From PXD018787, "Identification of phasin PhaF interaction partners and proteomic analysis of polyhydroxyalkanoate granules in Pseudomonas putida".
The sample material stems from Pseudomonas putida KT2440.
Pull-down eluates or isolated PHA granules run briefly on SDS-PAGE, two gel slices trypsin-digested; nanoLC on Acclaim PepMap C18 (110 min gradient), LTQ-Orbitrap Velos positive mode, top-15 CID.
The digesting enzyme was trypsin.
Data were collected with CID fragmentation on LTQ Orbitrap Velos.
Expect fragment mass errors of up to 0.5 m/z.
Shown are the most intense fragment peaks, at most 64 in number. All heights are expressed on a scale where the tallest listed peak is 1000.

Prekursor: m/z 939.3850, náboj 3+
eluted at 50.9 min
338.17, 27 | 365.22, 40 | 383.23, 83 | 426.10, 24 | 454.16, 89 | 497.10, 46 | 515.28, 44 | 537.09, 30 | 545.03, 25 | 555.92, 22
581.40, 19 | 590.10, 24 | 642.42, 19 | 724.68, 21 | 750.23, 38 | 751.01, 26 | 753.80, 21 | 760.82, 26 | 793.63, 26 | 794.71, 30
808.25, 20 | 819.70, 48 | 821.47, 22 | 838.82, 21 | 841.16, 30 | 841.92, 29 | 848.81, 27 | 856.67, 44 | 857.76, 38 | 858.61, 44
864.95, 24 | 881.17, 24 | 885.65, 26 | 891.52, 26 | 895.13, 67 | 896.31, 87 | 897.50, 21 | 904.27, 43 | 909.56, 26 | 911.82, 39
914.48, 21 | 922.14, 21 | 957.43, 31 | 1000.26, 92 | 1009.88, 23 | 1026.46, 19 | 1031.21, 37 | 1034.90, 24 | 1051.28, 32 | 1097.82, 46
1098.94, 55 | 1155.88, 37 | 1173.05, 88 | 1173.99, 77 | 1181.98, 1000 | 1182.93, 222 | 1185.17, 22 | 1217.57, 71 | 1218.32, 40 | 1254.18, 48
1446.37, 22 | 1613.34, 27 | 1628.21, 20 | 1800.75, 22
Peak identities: 365.22 [b4-H2O], 383.23 [b4], 454.16 [b5], 590.10 [y5], 750.23 [y6], 1000.26 [y18²⁺], 1173.05 [y22-H2O²⁺], 1181.98 [y22²⁺], 1217.57 [y23²⁺]
Peptide call: [-17.0265]-QAEAAPAPVAEVC[+57.0215]SDSDNDGVC[+57.0215]DNVDK
P(correct): 0.60
Could also be: none of these (confidence 0.40)